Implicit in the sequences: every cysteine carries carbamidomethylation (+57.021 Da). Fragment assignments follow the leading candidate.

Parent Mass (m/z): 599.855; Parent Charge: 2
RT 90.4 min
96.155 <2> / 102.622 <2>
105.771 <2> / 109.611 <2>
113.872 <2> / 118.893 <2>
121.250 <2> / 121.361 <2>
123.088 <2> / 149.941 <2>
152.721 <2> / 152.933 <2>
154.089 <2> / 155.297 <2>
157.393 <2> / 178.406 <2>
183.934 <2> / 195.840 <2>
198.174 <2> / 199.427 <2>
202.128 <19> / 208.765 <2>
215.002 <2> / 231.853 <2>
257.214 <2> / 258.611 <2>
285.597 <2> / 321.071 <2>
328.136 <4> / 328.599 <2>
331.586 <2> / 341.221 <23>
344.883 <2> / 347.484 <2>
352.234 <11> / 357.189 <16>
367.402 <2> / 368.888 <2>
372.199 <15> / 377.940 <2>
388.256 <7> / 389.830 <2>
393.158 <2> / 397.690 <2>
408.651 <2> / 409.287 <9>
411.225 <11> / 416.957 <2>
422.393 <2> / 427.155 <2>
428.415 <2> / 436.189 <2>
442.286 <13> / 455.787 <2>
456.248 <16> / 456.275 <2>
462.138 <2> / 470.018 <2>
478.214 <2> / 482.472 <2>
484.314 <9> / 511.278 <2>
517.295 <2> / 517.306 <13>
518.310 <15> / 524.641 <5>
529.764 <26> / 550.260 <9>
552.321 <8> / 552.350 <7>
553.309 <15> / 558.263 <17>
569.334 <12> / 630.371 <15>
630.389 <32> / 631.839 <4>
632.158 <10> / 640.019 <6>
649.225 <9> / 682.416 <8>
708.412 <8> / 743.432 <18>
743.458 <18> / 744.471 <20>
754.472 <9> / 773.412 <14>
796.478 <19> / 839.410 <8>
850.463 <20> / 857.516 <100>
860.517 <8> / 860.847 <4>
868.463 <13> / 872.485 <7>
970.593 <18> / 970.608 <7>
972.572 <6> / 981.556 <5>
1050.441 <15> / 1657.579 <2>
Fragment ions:
388.256,y3
517.295,y4
630.389,y5
743.458,y6
857.516,y7
970.593,y8
456.248,b4
569.334,b5
682.416,b6
341.221,internal-LLN
Matches:
1) DLLNIIEQIK [0.99]
PTMs: none
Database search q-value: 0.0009
Measured neutral mass: 1197.695 Da
Residues the ladder does not order: D1-L2, Q8-K10

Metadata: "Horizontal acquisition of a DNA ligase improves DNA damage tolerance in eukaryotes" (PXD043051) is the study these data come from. Derived from Adineta vaga. The sample: material: whole animal soluble protein extract. Digestion: trypsin. Data acquired on timsTOF Pro.